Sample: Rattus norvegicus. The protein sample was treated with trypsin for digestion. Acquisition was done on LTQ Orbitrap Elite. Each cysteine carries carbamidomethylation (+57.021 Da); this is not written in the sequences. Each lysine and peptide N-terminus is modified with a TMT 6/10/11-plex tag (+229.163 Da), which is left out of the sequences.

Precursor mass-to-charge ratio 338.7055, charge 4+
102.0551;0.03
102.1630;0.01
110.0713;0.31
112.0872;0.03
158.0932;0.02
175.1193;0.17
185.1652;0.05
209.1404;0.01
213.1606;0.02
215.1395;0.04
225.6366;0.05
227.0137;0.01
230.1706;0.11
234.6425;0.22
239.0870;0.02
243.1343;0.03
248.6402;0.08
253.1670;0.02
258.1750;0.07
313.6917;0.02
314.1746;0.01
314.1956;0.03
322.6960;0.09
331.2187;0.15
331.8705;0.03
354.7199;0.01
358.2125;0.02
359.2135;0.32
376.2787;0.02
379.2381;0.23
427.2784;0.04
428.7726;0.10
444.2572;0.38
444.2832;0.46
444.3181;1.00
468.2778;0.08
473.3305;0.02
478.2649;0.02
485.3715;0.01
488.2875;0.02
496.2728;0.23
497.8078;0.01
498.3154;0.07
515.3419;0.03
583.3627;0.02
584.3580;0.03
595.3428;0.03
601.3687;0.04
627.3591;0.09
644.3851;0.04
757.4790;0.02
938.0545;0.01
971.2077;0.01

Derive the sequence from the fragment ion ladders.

The uncharged mass of the precursor at m/z 338.7055 (4+) is 1350.793 Da.

With water plus a proton (19.018) as the starting point, the y ladder from the C-terminus reads:
y1 175.1193: +156.1015 = R
y2 331.2187: +156.0994 = R
y4 515.3419: +184.1232 = a gap, perhaps A + L/I
y5 644.3851: +129.0432 = E
Final y -> MH+: 707.42 = an unresolved gap

Start at 1.007 (a proton) and follow the b series from the N-terminus:
b1 359.2135: +358.2062 = E with the terminal +229.16
b2 496.2728: +137.0593 = H
b3 595.3428: +99.0700 = V

b 595.3428 plus y 644.3851 differs from the neutral mass plus two protons by 113.08 = L/I

These steps get as far as EHVLE<gap 184.1232>RR, leaving the gaps open. Mass does not tell L from I, so L stands for either.

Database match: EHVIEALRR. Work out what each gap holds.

184.1232 Da is AL, whose residues add up to 184.121.
Peptide mass: 1350.793 Da (calculated).

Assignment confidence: very strong, 99%
Peak labels: 102.0551 [imm E], 110.0713 [imm H], 112.0872 [imm R-NH3], 158.0932 [y1-NH3], 175.1193 [y1], 185.1652 [internal VI-CO], 213.1606 [internal VI], 215.1395 [internal IE-CO], 230.1706 [tag ion], 243.1343 [internal IE], 248.6402 [b2^2+], 258.1750 [y4^2+], 313.6917 [y5-H2O^2+], 314.1956 [y2-NH3], 322.6960 [y5^2+], 331.2187 [y2], 331.8705 [y8^3+], 354.7199 [b4^2+], 359.2135 [b1], 379.2381 [y6^2+], 427.2784 [y3-NH3], 428.7726 [y7^2+], 468.2778 [a2], 478.2649 [b2-H2O], 496.2728 [b2], 498.3154 [y4-NH3], 515.3419 [y4], 595.3428 [b3], 627.3591 [y5-NH3], 644.3851 [y5]